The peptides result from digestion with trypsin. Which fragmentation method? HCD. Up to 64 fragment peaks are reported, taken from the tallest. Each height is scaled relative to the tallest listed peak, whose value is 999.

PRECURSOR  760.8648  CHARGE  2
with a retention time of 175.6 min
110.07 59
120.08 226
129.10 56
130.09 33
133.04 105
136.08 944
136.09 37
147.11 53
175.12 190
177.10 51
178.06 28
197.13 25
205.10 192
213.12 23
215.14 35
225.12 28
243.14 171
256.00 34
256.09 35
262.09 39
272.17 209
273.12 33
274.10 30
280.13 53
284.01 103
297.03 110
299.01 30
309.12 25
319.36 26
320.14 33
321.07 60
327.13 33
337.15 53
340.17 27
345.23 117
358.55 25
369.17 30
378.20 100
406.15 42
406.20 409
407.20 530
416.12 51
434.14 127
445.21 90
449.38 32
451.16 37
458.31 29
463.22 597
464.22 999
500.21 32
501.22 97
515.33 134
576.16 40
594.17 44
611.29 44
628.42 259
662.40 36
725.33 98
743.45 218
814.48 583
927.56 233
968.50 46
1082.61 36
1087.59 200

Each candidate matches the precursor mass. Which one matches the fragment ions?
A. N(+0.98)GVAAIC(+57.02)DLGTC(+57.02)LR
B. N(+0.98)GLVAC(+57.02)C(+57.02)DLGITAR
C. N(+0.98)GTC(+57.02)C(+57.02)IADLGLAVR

C; N(+0.98)GTC(+57.02)C(+57.02)IADLGLAVR. A count of matched b and y ions gives 1 for A, 1 for B and 12 for C.

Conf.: 0.99
Explained peaks:
mz,ion
133.04,C(cam) immonium
175.12,y1
256.09,b3-H2O
274.10,b3
345.23,y3
416.12,b4-H2O
434.14,b4
458.31,y4
515.33,y5
576.16,b5-H2O
594.17,b5
628.42,y6
743.45,y7
814.48,y8
927.56,y9
1087.59,y10